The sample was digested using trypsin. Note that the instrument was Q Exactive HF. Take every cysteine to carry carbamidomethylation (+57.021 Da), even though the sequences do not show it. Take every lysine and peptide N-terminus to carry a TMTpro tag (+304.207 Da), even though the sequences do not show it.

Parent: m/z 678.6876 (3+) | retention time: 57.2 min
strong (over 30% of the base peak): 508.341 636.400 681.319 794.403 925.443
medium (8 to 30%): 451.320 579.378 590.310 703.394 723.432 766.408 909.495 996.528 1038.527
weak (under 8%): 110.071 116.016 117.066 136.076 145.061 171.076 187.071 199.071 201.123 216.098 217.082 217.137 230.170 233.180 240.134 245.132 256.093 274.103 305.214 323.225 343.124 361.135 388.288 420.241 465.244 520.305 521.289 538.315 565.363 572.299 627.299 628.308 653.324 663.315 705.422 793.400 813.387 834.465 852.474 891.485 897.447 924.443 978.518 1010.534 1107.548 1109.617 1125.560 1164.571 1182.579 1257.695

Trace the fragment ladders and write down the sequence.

Given a precursor m/z of 678.6876 and a charge of 3+, the neutral mass equals 2033.041 Da.

In the y series, reading runs from the C-terminus and begins at water plus a proton (19.018):
y1 451.320: +432.302 = K(+304.21)
y2 508.341: +57.021 = G
y3 579.378: +71.037 = A
y4 636.400: +57.022 = G
y5 723.432: +87.032 = S
y6 852.474: +129.042 = E
y7 909.495: +57.021 = G
y8 996.528: +87.033 = S
y9 1109.617: +113.089 = L/I
MH+ exceeds the last y ion by 924.43, corresponding to a gap (residues unknown)

b ions in order from the N-terminus, measured from a proton (1.007):
b1 420.241: +419.234 = D with the terminal +304.21
b2 521.289: +101.048 = T
b3 681.319: +160.030 = C(+57.02)
b4 794.403: +113.084 = L/I
b5 925.443: +131.040 = M
b6 1038.527: +113.084 = L/I
b7 1125.560: +87.033 = S
b8 1182.579: +57.019 = G

So the match is DTCIMISGESGAGK, and its mass works out to 2033.042 Da. The ladders do not distinguish L from I.

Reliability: 0.99
Ions assigned:
- b4, 794.403
- b5, 925.443
- b3, 681.319
- y2, 508.341
- y4, 636.400
- y5, 723.432
- b6, 1038.527
- y3, 579.378
- a4, 766.408
- y1, 451.320
- y8, 996.528
- y7, 909.495
- internal SGE, 274.103
- internal SG, 145.061
- b7, 1125.560
- a5, 897.447
- a3, 653.324
- b1, 420.241
- intact tag, 305.214
- b2, 521.289
- internal GE, 187.071
- y6, 852.474
- y8-H2O, 978.518
- internal SGE-H2O, 256.093
- internal IM-CO, 217.137
- b7-H2O, 1107.548
- y5-H2O, 705.422
- internal IS, 201.123
- a6, 1010.534
- b3-H2O, 663.315
- b8-H2O, 1164.571
- internal SGES, 361.135
- internal ES-H2O, 199.071
- b8, 1182.579
- y7-H2O, 891.485
- y9, 1109.617
- internal SG-CO, 117.066
- internal IM, 245.132
- internal ES, 217.082
- y6-H2O, 834.465
- internal SGA, 216.098